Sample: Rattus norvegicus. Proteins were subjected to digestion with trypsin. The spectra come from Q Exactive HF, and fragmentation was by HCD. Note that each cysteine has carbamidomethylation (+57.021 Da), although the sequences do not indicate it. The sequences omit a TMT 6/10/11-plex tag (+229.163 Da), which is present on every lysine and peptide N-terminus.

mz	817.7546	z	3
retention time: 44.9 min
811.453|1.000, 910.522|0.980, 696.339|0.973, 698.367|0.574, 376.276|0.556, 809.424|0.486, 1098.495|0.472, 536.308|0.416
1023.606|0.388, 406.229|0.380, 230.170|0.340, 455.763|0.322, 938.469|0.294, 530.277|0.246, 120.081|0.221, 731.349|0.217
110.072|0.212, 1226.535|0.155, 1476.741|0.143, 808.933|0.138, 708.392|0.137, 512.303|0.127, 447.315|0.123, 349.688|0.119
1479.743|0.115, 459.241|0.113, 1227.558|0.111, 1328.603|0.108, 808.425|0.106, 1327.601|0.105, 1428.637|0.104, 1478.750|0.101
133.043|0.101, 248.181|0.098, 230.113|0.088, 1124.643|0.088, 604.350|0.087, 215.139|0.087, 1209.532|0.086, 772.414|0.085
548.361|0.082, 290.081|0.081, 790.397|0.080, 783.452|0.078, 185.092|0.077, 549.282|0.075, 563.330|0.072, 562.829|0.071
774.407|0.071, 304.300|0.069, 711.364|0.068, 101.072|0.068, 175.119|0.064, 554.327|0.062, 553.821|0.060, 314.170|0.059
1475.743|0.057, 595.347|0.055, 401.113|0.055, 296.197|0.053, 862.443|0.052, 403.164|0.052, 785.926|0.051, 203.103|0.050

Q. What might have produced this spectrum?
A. {"NDAPALVITTQCEICCK": 0.99}

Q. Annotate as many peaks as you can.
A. imm(Q) (101.072); imm(C(cam)) (133.043); int TT-H2O (185.092); int TT (203.103); int IT (215.139); int TQ (230.113); whole tag (230.170); int CE (290.081); y1 (376.276); int CEI (403.164); b2 (459.241); b3 (530.277); y2 (536.308); y3 (696.339); b5 (698.367); a6 (783.452); y4 (809.424); b6 (811.453); b7 (910.522); y5 (938.469); b8 (1023.606); y6 (1098.495); b9 (1124.643); y7-NH3 (1209.532); y8 (1327.601); y8 M+1 (1328.603)

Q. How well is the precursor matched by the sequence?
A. The calculated m/z is 817.7531, so the error is +1.9 ppm.

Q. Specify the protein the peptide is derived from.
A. Vacuolar protein sorting 13 homolog A (Vps13a, A0A8I5ZVN0), residues 1565 to 1581; it is shared, with other genes numbering 1.